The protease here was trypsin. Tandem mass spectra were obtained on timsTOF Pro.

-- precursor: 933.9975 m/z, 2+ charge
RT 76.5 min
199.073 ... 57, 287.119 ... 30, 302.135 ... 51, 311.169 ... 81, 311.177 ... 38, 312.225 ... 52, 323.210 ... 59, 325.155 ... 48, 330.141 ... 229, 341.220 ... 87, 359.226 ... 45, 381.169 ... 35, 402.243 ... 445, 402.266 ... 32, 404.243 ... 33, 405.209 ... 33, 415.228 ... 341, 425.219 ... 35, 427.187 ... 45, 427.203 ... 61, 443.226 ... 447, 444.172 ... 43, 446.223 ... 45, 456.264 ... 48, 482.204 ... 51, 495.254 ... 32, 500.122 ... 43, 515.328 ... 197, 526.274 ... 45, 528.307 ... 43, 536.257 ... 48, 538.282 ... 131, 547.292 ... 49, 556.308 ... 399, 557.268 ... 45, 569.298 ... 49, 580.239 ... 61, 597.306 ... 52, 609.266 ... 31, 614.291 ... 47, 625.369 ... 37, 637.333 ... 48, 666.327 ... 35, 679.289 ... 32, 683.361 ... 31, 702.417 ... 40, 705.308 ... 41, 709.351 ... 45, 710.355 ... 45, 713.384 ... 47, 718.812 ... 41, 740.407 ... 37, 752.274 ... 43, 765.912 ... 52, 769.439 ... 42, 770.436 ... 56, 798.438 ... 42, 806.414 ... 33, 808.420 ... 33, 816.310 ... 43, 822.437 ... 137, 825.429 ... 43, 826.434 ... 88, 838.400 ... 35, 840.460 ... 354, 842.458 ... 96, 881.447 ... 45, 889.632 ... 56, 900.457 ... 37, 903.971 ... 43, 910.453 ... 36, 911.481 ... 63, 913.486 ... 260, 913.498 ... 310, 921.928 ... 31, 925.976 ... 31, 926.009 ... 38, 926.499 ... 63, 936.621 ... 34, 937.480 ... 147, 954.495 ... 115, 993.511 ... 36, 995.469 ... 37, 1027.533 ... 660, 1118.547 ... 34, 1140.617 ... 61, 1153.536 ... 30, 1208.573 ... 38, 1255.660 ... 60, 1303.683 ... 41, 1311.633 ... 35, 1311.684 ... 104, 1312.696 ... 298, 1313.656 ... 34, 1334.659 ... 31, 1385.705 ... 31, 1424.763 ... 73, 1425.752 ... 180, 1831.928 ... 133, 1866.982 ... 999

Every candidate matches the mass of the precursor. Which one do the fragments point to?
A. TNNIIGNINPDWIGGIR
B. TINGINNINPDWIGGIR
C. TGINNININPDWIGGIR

Option A.

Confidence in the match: 99%
Assignments:
  199.07 b2-NH3
  330.14 b3
  341.22 NII internal
  402.24 y4
  415.23 a4
  425.22 b4-H2O
  443.23 b4
  515.33 y5
  556.31 b5
  709.35 b7-H2O
  710.36 b7-NH3
  769.44 y14++
  798.44 y7-H2O
  822.44 b8-H2O
  826.43 y15++
  840.46 b8
  913.49 y8
  926.50 a9
  937.48 b9-NH3
  954.50 b9
  1027.53 y9
  1140.62 y10
  1311.68 y12
  1334.66 b12-H2O
  1424.76 y13
  1866.98 parent